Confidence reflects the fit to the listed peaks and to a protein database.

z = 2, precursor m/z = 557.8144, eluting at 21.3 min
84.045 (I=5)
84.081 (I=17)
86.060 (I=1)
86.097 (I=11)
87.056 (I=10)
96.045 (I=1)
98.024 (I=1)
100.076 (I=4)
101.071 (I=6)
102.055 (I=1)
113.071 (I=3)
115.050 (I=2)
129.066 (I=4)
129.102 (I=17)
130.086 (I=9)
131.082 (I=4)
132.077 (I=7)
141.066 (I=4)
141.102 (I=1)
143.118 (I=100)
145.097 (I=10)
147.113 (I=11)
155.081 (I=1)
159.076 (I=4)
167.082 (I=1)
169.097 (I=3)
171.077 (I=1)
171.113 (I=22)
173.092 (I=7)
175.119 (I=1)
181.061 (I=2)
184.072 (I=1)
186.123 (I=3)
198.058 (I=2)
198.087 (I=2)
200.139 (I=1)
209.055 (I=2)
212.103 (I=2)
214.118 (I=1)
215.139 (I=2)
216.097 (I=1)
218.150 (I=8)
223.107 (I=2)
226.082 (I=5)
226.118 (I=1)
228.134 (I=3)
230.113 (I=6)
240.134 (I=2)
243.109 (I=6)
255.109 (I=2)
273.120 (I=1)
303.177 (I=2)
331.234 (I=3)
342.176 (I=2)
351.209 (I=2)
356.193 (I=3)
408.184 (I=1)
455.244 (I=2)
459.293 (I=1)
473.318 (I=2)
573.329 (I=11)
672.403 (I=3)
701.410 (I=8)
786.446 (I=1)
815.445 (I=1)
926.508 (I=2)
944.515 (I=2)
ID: AVGTNVNQIAK [0.99]
PTMs: none
Elemental formula: C47H83N15O16
Calculated monoisotopic mass: 1113.6142 Da
Mass error: +0.0 ppm
Intensity explained: 71%
Bond coverage: 8 of 10
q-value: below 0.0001
Order taken from the database: A1-V2, V6-N7
Labelled peaks: immonium Q-NH3 at 84.045; immonium K-NH3 at 84.081; immonium L/I at 86.097; immonium N at 87.056; immonium Q at 101.071; y1-H2O at 129.102; y1-NH3 at 130.086; int GT-CO at 131.082; int GT-H2O at 141.066; a2 at 143.118; y1 at 147.113; int GT at 159.076; b2 at 171.113; int NV-CO at 186.123; int TN-H2O at 198.087; a3 at 200.139; int NV at 214.118; int TN at 216.097; y2 at 218.150; b3 at 228.134; int NQ at 243.109; int GTN-H2O at 255.109; int GTN at 273.120; y3 at 331.234; int VNQ at 342.176; int NQI at 356.193; y4 at 459.293; y6 at 672.403; y7 at 786.446; y9-H2O at 926.508; y9 at 944.515

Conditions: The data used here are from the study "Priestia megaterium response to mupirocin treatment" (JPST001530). Sample origin: Priestia megaterium NBRC 15308 = ATCC 14581. Sample details: strain: NBRC 15308 (ATCC 14581). Proteins were cut into peptides with trypsin. The data come from Q Exactive.